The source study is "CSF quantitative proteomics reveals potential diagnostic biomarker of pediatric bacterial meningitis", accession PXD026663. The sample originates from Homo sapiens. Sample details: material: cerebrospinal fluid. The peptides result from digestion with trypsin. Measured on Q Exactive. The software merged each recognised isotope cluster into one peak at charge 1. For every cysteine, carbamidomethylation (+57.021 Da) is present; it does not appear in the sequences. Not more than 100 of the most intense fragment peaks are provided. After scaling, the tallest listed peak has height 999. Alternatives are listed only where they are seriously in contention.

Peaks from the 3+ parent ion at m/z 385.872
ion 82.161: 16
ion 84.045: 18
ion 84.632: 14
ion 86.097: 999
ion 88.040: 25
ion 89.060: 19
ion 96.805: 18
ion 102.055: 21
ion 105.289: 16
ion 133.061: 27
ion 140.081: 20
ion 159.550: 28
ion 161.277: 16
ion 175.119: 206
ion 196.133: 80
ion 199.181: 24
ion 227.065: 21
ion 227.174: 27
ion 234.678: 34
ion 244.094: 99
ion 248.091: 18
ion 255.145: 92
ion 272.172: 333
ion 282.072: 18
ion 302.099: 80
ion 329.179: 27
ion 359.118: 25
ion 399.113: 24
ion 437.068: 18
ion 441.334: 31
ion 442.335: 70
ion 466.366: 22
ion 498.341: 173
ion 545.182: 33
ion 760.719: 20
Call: DQDGEILLPR (confidence 0.99)
Mods: none | Elemental formula: C49H82N14O18 | Calculated mass: 1154.5932 Da | Explained intensity: 81% | Bonds covered: 6 of 9 | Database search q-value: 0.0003 | Taxon: Homo sapiens | Order taken from the database: D1-Q2, G4-E5
Fragment assignments: [(84.045, "imm. E-H2O"), (86.097, "imm. L/I"), (88.040, "a1"), (102.055, "imm. E"), (175.119, "y1"), (199.181, "int IL-CO"), (227.065, "b2-NH3"), (227.174, "int IL"), (244.094, "b2"), (255.145, "y2-NH3"), (272.172, "y2"), (302.099, "int DGE"), (359.118, "b3"), (399.113, "b4-NH3"), (498.341, "y4"), (545.182, "b5")]